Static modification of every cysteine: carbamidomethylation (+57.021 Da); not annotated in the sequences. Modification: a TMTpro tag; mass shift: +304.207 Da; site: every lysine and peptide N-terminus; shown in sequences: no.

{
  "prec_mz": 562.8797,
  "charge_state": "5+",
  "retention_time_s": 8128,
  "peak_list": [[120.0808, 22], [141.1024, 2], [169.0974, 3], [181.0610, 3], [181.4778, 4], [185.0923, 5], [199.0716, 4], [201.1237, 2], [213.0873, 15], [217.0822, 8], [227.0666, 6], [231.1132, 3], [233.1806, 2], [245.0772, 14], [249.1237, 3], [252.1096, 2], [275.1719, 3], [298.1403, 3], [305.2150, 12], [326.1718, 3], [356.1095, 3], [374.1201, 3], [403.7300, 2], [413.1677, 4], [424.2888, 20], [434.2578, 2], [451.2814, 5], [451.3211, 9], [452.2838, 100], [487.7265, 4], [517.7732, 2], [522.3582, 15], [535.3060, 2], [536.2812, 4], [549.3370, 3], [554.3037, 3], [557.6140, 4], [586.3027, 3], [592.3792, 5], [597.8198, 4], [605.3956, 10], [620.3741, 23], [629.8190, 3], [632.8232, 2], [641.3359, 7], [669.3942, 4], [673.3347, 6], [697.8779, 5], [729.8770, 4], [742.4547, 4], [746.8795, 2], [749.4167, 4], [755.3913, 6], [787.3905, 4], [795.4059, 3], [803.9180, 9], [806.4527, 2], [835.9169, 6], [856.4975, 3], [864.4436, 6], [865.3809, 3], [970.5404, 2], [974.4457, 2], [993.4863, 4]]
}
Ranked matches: {"FPAEDEFPDLSSHNNHM[+15.9949]AK": "confident, 99%"}
Mods: oxidation on M17
Chemical formula: C111[13C]14H186N28[15N]4O39S
Backbone bonds with an ion: 17 of 18
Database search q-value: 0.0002
Protein: Creatine kinase B-type (Ckb, Q04447)
Residues: 14-32
Protein's organism: Mus musculus
Precursor neutral mass: 2809.362 Da
Stretches of unproven order: none
Explained peaks: y1 +K at 451.3211, y2 +A at 522.3582, y3 +M[+15.9949] at 669.3942, y4 +H at 806.4527, y4(2+) at 403.7300, y6(2+) +NN at 517.7732, y7(2+) +H at 586.3027, y8(2+) +S at 629.8190, y9(2+) +S at 673.3347, y10(2+) +L at 729.8770, y11(2+) +D at 787.3905, y12(2+) +P at 835.9169, y12(3+) at 557.6140, b1 +F at 452.2838, b2 +P at 549.3370, b3 +A at 620.3741, b4 +E at 749.4167, b5 +D at 864.4436, b6 +E at 993.4863, y3-64 at 605.3956, y4-64 at 742.4547, y5-64 at 856.4975, y6-64 at 970.5404, y7-64(2+) at 554.3037, y8-64(2+) at 597.8198, y9-64(2+) at 641.3359, y10-64(2+) at 697.8779, y11-64(2+) at 755.3913, y12-64(2+) at 803.9180, a1 at 424.2888, a3 at 592.3792, int(PA-28) at 141.1024, int(PA) at 169.0974, int(PD-28) at 185.0923, int(LS) at 201.1237, int(PD) at 213.0873, int(ED-28) at 217.0822, int(ED-18) at 227.0666, int(ED) at 245.0772, int(HN) at 252.1096, int(PAE) at 298.1403, int(PDL) at 326.1718, int(EDE-18) at 356.1095, int(EDE) at 374.1201, int(PAED) at 413.1677, imm. F at 120.0808, intact tag at 305.2150

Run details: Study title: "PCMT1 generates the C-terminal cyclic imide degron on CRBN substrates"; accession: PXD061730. Organisms in this study: Homo sapiens and Mus musculus. Recorded for this sample: run type: fraction series; material: hippocampus; tmt channels: wild type and Crbn knockout mice (4 each); fraction: 4. enzyme=trypsin. The instrument was Orbitrap Eclipse, and the fragmentation method was HCD.